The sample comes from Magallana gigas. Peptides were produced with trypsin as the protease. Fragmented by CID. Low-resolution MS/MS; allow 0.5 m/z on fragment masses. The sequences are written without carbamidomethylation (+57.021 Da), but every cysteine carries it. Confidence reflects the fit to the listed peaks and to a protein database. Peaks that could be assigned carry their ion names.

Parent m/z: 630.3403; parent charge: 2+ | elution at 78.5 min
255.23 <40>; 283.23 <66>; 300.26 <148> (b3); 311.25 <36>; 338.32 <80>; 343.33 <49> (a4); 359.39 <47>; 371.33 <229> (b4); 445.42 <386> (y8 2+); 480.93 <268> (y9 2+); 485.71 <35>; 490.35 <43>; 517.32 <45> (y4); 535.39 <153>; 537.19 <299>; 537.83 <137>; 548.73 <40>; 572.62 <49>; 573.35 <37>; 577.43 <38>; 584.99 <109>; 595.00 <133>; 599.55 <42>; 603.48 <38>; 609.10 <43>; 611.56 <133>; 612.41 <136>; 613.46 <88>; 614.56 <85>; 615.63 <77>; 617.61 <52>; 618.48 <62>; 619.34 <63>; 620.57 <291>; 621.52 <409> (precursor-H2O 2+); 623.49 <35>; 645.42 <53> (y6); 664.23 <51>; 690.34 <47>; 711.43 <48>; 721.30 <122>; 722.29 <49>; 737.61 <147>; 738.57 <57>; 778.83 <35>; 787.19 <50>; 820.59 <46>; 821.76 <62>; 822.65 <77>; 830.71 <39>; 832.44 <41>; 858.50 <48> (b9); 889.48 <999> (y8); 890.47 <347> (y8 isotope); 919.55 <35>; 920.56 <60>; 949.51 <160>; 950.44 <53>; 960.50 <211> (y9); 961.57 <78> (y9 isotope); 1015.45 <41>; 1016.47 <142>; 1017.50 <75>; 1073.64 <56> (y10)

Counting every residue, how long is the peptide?
Number of residues: 12.

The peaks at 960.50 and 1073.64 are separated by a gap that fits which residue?
Taking the difference yields 113.14, in agreement with leucine or isoleucine (L/I), residue mass 113.08.

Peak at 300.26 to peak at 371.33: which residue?
A gap of 71.07 fits alanine (A), residue mass 71.04.

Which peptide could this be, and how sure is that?
SVIAPFGADQVR
Estimated probability: 0.99
Alternative assignments: -

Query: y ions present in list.
y4, y6, y8, y9 and y10.

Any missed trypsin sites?
None.